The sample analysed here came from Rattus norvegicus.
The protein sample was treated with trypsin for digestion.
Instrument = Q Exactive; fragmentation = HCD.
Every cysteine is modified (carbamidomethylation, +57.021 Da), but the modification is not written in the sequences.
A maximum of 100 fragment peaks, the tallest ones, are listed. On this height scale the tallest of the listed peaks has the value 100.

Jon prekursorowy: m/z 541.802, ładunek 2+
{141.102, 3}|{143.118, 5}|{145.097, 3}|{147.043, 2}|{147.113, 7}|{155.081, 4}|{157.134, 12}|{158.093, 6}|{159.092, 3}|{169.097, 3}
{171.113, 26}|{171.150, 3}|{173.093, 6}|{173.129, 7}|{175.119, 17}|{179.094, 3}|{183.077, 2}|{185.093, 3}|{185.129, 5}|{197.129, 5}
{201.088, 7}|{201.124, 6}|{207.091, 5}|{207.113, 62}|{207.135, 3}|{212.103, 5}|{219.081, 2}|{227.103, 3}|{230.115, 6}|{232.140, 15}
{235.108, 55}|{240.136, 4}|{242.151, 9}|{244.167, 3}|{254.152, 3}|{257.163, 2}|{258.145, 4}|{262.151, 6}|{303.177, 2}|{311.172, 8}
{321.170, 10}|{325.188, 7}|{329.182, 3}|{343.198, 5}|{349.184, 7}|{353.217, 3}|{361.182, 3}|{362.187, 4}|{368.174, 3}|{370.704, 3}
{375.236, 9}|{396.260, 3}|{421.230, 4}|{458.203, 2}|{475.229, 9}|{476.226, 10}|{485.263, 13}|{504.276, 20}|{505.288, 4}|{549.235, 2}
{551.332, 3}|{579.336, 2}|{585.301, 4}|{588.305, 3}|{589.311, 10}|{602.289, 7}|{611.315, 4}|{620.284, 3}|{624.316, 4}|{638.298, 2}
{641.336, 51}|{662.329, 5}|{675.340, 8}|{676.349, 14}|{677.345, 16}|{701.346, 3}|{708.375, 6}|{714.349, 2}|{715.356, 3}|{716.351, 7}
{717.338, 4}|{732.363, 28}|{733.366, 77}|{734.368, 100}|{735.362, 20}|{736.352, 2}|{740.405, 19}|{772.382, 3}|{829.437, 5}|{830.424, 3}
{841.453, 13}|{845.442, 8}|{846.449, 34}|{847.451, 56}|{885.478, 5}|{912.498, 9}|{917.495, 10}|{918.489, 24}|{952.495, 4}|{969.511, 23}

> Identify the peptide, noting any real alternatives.
IGATVHELSR
ID confidence: very strong, 99%

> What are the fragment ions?
y5 641.336 | b2 171.113 | y9 969.511 | y4 504.276 | y6 740.405 | y1 175.119 | y9++ 485.263 | y7 841.453 | y5++ 321.170 | b3 242.151 | y8 912.498 | y3 375.236 | b4-H2O 325.188 | int. GAT 230.115 | y1-NH3 158.093 | b7 708.375 | y2 262.151 | int. GAT-H2O 212.103 | a2 143.118 | b4 343.198 | y7++ 421.230 | y5-NH3 624.316 | int. GATV 329.182 | y6++ 370.704

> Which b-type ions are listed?
b2, b3, b4 and b7.